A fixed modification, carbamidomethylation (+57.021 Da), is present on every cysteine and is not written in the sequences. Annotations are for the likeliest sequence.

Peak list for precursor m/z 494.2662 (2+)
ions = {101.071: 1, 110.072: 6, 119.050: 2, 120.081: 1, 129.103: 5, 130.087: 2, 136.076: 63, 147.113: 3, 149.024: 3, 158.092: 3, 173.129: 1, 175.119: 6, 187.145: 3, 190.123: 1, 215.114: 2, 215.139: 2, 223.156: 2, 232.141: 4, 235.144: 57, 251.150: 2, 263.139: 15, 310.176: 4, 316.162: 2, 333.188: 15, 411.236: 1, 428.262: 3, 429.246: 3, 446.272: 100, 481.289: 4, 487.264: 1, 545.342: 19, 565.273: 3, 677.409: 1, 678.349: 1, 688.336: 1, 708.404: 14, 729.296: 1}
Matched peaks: y1 +K (147.11), y2 +Y (310.18), b2 +HL (251.15), b5 +DAQ (565.27), y1-H2O (129.10), y1-NH3 (130.09), a2 (223.16), immonium Q (101.07), immonium H (110.07), immonium Y (136.08)
Suggested sequence: HLDAQIYK (prob. 0.98)
Mods: none | Error: -0.7 ppm | Bonds covered: 4 of 7 | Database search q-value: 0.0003 | Source protein: Cytoplasmic dynein 2 heavy chain 1 (Tb11.02.0030, Q386R7) | Taxon: Trypanosoma brucei | Neutral mass: 986.518 Da | Order taken from the database: H1-L2, D3-Q5

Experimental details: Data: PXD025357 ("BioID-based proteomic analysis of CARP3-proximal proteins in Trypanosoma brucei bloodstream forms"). The material is from Trypanosoma brucei. Sample details: material: cells; time: bloodstream form. Enzymatic digestion was performed using trypsin. Spectra from Q Exactive. Peaks come from MaxQuant's processed lists, in which most multiply charged fragments are given as 1+.